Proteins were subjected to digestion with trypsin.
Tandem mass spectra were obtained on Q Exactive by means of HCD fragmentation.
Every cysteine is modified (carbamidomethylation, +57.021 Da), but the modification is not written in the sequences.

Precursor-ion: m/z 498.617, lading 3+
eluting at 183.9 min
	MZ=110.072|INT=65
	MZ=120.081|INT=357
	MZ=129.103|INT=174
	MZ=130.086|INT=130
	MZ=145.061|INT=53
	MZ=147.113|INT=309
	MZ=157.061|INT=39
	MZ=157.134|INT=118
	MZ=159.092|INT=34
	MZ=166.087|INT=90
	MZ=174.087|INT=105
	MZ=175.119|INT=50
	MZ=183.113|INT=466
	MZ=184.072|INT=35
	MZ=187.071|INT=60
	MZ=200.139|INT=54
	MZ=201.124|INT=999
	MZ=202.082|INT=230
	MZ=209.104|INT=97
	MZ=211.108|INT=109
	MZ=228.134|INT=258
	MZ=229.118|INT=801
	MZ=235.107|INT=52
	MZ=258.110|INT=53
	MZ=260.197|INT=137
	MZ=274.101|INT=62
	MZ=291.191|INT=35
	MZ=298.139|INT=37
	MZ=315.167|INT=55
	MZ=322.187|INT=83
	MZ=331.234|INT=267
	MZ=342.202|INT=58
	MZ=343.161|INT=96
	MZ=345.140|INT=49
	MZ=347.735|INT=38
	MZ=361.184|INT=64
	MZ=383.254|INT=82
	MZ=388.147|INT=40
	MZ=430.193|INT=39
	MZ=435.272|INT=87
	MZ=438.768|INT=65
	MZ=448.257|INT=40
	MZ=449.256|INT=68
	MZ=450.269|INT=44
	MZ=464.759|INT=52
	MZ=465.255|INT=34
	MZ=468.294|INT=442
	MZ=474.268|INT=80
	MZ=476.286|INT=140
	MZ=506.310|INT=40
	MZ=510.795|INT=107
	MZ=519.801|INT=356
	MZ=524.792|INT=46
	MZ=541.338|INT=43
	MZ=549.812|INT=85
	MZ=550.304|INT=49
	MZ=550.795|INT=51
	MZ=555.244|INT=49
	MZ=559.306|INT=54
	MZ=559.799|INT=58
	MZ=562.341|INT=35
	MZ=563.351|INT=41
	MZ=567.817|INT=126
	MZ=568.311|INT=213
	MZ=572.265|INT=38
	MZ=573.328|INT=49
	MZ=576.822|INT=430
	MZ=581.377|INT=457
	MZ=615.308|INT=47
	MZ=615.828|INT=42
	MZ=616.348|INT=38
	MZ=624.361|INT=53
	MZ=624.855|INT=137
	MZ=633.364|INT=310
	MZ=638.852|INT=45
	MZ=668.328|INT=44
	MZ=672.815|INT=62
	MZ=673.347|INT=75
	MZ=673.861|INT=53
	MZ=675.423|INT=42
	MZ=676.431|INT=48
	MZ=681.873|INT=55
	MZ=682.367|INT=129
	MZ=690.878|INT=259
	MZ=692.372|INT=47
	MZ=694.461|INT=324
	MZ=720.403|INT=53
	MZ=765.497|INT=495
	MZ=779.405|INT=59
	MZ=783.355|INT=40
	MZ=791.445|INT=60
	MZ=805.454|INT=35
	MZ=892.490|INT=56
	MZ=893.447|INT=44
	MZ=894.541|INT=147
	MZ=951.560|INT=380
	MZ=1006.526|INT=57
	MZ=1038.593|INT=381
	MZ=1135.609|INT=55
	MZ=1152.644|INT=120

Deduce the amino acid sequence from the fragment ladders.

Precursor (3+) at m/z 498.617: neutral mass 1492.829 Da.

y series, reading in from the C-terminus, initial value water plus a proton (19.018):
y1 147.113: +128.095 = K
y2 260.197: +113.084 = L/I
y3 331.234: +71.037 = A
y4 468.294: +137.060 = H
y5 581.377: +113.083 = L/I
y6 694.461: +113.084 = L/I
y7 765.497: +71.036 = A
y8 894.541: +129.044 = E
y9 951.560: +57.019 = G
y10 1038.593: +87.033 = S
y11 1152.644: +114.051 = N
The gap from the last y ion to the whole peptide (MH+) is 341.19, which corresponds to residues left unassigned

b ladder as read from the N-terminus, with a proton (1.007) as the base:
b2 229.118: +228.111 = a gap that fits D + L/I, or E + V, or M + P (order open)
b3 342.202: +113.084 = L/I

Sequence with mass gaps: [228.111]LNSGEALLHALK. L is written for L/I.

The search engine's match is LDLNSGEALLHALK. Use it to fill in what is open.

The gap of 228.111 is LD, calculated 228.111.
The peptide's calculated mass is 1492.825 Da.

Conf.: 0.99
Labelled peaks:
110.072,imm(H)
129.103,y1-H2O
130.086,y1-NH3
145.061,SG internal
147.113,y1
174.087,NS-CO internal
184.072,NS-H2O internal
187.071,GE internal
200.139,LN-CO internal
201.124,a2
202.082,NS internal
209.104,HA internal
211.108,b2-H2O
228.134,LN internal
229.118,b2
258.110,GEA internal
260.197,y2
291.191,y5(2+)
315.167,LNS internal
322.187,LHA internal
331.234,y3
342.202,b3
343.161,DLN internal
345.140,SGEA internal
347.735,y6(2+)
383.254,y7(2+)
388.147,NSGE internal
430.193,DLNS internal
435.272,ALLH internal
438.768,y8-H2O(2+)
468.294,y4
476.286,y9(2+)
510.795,y10-H2O(2+)
519.801,y10(2+)
567.817,y11-H2O(2+)
568.311,y11-NH3(2+)
576.822,y11(2+)
581.377,y5
624.361,y12-H2O(2+)
624.855,y12-NH3(2+)
633.364,y12(2+)
681.873,y13-H2O(2+)
682.367,y13-NH3(2+)
690.878,y13(2+)
694.461,y6
765.497,y7
783.355,b8-NH3
894.541,y8
951.560,y9
1038.593,y10
1135.609,y11-NH3
1152.644,y11